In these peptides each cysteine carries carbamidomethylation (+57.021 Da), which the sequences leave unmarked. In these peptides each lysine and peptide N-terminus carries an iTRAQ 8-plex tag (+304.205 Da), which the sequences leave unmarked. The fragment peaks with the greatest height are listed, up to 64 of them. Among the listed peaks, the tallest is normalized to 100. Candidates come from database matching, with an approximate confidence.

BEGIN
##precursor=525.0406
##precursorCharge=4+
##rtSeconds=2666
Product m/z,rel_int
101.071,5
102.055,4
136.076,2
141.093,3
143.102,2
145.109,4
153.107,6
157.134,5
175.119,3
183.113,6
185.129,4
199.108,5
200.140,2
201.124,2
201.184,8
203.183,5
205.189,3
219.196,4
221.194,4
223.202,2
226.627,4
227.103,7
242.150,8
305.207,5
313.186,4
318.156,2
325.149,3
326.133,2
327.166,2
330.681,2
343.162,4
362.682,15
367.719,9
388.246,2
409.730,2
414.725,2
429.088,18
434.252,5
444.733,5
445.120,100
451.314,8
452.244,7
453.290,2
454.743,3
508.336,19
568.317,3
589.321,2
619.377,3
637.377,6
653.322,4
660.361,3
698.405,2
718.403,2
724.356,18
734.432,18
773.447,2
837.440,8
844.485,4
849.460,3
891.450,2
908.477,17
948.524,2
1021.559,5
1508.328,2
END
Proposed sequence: M(ox)SNALAIQVDPEGK
Match confidence: 99%
Chemical formula: C76[13C]14H153N23[15N]2O29S
Calculated mass: 2096.1397 Da
Protein match: SNW domain-containing protein 1 (Snw1, D4A8G7)
Precursor neutral mass: 2096.133 Da
Residues the ladder does not order: S2-N3
Identified fragments:
- immonium Q, 101.071
- immonium E, 102.055
- tag ion, 305.207
- int AIQ, 313.186
- int QVD, 343.162
- y4 2+, 367.719
- y1, 451.314
- b1, 452.244
- y2, 508.336
- b3-CH4SO, 589.321
- y3-H2O, 619.377
- y3, 637.377
- b3, 653.322
- b4-CH4SO, 660.361
- b4, 724.356
- y4, 734.432
- b5-CH4SO, 773.447
- b5, 837.440
- b6-CH4SO, 844.485
- y5, 849.460
- b6-NH3, 891.450
- b6, 908.477
- y6, 948.524
- b7, 1021.559

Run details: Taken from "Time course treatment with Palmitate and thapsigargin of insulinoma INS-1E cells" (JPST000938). Organism: Rattus rattus. Sample details: material: INS-1E insulinoma cells; strain: INS-1E. Enzyme: trypsin. Tandem mass spectra were obtained on LTQ Orbitrap Velos by means of HCD fragmentation.